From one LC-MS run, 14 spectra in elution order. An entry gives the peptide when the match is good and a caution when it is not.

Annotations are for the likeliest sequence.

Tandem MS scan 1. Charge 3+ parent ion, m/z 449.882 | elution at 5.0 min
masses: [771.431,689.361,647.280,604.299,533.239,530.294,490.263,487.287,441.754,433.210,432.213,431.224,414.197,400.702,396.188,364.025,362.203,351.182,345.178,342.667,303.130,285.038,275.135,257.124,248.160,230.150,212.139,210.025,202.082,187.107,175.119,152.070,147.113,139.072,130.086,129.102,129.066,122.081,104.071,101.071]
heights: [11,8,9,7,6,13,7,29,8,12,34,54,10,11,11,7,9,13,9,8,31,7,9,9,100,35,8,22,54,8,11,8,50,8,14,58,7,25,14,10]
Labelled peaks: y1 147.113; y5 490.263; y6 604.299; y7++ 351.182; b5 533.239; b6 647.280; y1-H2O 129.102; y1-NH3 130.086; y2-NH3 187.107; y7-NH3++ 342.667; b2-CH4SO 212.139; immonium Q 101.071
Plausible peptides: {"KM[Oxidation]EGANPNSAQGK": "probable, 90%"}
Matched intensity: 26%

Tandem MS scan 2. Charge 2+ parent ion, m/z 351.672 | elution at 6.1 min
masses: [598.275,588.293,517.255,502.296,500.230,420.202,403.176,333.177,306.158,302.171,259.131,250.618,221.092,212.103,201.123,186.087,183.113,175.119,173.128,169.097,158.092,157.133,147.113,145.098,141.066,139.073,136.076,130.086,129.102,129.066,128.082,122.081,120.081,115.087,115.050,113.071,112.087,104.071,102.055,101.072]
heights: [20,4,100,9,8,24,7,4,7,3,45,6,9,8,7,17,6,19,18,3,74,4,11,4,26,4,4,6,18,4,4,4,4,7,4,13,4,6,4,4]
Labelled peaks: y1 147.113; y3 333.177; y4 420.202; y5 517.255; y5++ 259.131; y6 588.293; b2 186.087; y1-H2O 129.102; y1-NH3 130.086; y4-NH3 403.176; y5-NH3 500.230; y5-NH3++ 250.618; a2 158.092; internal-AP 169.097
Plausible peptides: {"NAPSADK": "likely, 75%", "anything else": "unlikely, 25%"}

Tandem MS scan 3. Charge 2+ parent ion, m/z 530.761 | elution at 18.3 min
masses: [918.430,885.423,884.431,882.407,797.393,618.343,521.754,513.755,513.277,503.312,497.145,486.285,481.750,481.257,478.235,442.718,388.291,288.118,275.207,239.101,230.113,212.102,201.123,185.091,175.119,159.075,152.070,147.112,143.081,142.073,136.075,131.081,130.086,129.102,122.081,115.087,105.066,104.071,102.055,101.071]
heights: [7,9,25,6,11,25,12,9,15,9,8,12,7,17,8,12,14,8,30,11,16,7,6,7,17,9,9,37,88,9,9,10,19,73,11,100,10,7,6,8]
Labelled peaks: none
Plausible peptides: unidentified

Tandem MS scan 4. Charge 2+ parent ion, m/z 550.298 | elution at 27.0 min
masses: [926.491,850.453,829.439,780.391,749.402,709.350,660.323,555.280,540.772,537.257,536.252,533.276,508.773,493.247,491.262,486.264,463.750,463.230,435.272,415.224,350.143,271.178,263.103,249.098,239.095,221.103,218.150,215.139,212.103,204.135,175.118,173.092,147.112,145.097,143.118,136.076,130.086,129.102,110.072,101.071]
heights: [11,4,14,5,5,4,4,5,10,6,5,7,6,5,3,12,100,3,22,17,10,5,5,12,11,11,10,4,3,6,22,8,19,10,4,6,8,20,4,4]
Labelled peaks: none
Plausible peptides: no reliable match

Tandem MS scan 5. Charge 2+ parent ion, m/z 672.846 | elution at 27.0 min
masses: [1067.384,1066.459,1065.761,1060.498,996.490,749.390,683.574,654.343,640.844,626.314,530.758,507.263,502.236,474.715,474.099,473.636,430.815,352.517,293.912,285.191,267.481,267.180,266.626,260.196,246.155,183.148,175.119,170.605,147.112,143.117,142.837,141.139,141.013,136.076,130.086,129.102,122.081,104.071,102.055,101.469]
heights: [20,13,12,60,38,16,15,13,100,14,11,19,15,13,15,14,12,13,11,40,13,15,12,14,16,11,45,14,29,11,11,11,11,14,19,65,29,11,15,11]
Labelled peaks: y1 147.112; y2 260.196; y9 1060.498; y9++ 530.758; b3 285.191; b6 626.314; y1-H2O 129.102; y1-NH3 130.086; b3-H2O 267.180; parent-CH4SO++ 640.844; immonium E 102.055
Plausible peptides: {"KGVPEDM[Oxidation]PSQLK": "likely, 80%", "anything else": "unlikely, 20%"}

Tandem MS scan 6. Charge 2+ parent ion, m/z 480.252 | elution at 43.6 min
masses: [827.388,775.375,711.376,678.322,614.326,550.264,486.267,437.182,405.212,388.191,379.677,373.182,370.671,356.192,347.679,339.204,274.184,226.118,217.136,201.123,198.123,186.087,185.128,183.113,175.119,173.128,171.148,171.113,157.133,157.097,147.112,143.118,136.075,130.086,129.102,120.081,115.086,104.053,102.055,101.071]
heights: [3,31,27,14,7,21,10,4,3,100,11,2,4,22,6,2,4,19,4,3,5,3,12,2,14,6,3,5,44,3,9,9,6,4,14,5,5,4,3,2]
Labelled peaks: y1 175.119; y3 437.182; y4 550.264; y5 678.322; y6 775.375; y6++ 388.191; b2 185.128; y3-CH4SO 373.182; y4-CH4SO 486.267; y5-CH4SO 614.326; y6-CH4SO 711.376; y6-CH4SO++ 356.192; y6-NH3++ 379.677; a2 157.133; internal-PQ-CO 198.123; internal-PQ 226.118; internal-LPQ 339.204; immonium Q 101.071; immonium M 104.053
Plausible peptides: {"ALPQLM[Oxidation]DR": "probable, 85%", "anything else": "unlikely, 15%"}
Matched intensity: 77%

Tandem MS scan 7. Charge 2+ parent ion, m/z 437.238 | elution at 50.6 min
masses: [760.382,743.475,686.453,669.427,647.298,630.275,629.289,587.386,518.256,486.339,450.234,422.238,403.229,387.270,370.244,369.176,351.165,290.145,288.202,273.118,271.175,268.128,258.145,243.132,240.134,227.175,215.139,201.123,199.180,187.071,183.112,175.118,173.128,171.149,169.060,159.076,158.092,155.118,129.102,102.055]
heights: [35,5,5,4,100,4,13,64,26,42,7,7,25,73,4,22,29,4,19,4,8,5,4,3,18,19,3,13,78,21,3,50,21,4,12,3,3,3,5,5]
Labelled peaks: y1 175.118; y2 290.145; y3 403.229; y4 518.256; y5 647.298; y6 760.382; b2 227.175; y1-NH3 158.092; y2-NH3 273.118; y5-H2O 629.289; y5-NH3 630.275; a2 199.180; internal-LE-CO 215.139; internal-LE 243.132; immonium E 102.055
Plausible peptides: {"LLEDLDR": "confident, 98%"}
Matched intensity: 48%
Another precursor seems to contribute: EGVTVVLR/2 at m/z 436.76, with b2 187.071; y2 288.202; y3 387.270; y4 486.339; y5 587.386; y6 686.453; y7 743.475

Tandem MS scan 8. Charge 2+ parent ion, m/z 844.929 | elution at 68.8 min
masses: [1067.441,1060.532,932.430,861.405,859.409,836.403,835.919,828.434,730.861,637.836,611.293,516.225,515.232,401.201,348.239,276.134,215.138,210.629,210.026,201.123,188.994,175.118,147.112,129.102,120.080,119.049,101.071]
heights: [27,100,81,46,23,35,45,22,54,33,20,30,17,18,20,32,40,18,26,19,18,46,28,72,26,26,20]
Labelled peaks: y1 175.118; y8 861.405; y9 932.430; y10 1060.532; y12++ 637.836; y14++ 730.861; b5 516.225; b8 828.434; b6-H2O 611.293; a2 201.123; parent-H2O++ 835.919; parent-NH3++ 836.403; internal-TL 215.138; internal-ADTL 401.201; immonium Q 101.071
Plausible peptides: {"LDADTLKAEAQSAAER": "probable, 90%"}
Matched intensity: 65%

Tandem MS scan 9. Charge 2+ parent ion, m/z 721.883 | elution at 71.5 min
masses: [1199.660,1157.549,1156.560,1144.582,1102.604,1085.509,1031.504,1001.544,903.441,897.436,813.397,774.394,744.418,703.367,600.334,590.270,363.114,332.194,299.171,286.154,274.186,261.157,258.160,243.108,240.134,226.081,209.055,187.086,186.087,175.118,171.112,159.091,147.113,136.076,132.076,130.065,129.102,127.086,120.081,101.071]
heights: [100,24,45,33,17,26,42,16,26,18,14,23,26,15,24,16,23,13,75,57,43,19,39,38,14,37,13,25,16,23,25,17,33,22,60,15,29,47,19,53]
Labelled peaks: none
Plausible peptides: none found

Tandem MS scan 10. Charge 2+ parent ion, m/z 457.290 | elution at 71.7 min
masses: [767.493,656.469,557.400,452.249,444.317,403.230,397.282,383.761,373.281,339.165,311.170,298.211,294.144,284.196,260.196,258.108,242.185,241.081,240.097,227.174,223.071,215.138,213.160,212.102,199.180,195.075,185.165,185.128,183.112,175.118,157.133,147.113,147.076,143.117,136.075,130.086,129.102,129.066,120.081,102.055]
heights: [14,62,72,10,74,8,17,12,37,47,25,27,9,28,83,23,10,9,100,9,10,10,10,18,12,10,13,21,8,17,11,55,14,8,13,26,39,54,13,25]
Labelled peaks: y1 147.113; y2 260.196; y3 373.281; y4 444.317; y5 557.400; y6 656.469; b2 258.108; y1-H2O 129.102; y1-NH3 130.086; y2-H2O 242.185; y7-NH3 767.493; b2-H2O 240.097; b2-NH3 241.081; b3-H2O 339.165; b4-H2O 452.249; a1 102.055; internal-LA-CO 157.133; internal-LA 185.128; internal-VL-CO 185.165; internal-IL-CO 199.180; internal-VL 213.160; internal-IL 227.174; internal-VLA 284.196; internal-LAI 298.211; internal-VLAI 397.282
Plausible peptides: {"EQVLAILK": "confident, 99%"}
Matched intensity: 78%

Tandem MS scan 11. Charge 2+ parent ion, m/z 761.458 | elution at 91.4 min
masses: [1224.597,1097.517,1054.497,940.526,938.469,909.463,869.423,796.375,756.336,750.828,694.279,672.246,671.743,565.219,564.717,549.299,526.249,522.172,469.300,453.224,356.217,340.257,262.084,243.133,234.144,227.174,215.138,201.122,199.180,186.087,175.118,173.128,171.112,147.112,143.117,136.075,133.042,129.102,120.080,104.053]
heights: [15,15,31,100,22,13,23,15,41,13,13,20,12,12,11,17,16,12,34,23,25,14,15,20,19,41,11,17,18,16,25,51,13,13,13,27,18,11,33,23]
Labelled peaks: y1 147.112; y9 940.526; b2 227.174; b3 340.257; b4 469.300; y1-H2O 129.102; a2 199.180; internal-LLE 356.217; immonium M 104.053
Plausible peptides: {"LLLEIPGAMVQPLK": "likely, 80%", "anything else": "unlikely, 20%"}

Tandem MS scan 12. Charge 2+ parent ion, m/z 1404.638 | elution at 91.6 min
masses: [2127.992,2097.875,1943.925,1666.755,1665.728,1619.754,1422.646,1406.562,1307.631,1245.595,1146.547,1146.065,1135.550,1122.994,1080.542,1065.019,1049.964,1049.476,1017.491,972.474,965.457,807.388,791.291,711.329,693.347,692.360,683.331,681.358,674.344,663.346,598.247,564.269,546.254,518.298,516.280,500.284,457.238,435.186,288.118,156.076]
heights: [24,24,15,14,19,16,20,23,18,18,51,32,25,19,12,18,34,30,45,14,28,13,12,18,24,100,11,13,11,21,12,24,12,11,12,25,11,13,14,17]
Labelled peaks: none
Plausible peptides: no reliable match

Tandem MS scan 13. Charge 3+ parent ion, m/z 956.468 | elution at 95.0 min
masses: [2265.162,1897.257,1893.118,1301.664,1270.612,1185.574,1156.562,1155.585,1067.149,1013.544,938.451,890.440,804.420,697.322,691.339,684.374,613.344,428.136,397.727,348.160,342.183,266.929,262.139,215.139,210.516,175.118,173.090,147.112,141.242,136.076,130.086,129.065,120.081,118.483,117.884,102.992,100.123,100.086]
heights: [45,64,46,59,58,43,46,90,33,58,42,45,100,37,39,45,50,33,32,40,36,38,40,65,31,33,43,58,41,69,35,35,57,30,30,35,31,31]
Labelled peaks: none
Plausible peptides: not identified

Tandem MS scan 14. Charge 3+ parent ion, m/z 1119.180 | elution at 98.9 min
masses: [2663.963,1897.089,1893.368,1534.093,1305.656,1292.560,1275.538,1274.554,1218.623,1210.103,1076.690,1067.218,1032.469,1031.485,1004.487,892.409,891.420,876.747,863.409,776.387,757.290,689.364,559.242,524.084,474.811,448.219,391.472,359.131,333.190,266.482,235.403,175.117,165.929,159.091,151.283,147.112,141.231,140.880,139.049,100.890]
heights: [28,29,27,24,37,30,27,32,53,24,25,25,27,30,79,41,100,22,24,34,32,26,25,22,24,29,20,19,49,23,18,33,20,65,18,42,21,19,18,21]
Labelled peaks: none
Plausible peptides: none found

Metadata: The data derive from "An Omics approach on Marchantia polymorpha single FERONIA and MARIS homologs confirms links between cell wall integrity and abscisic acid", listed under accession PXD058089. Organism of origin: Marchantia polymorpha. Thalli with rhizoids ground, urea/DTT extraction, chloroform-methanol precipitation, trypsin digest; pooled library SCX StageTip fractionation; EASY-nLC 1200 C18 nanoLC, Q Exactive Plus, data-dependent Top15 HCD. Sample details: run type: fraction series; material: thallus with rhizoids; pooled conditions: Tak-1, Tak-2, Mpfer-1, Mpmri-1; extract: strong cation exchange fractionation; fraction: SCX fraction 6. Digestion was done with trypsin. Fragment spectra were generated by HCD and measured on Q Exactive Plus.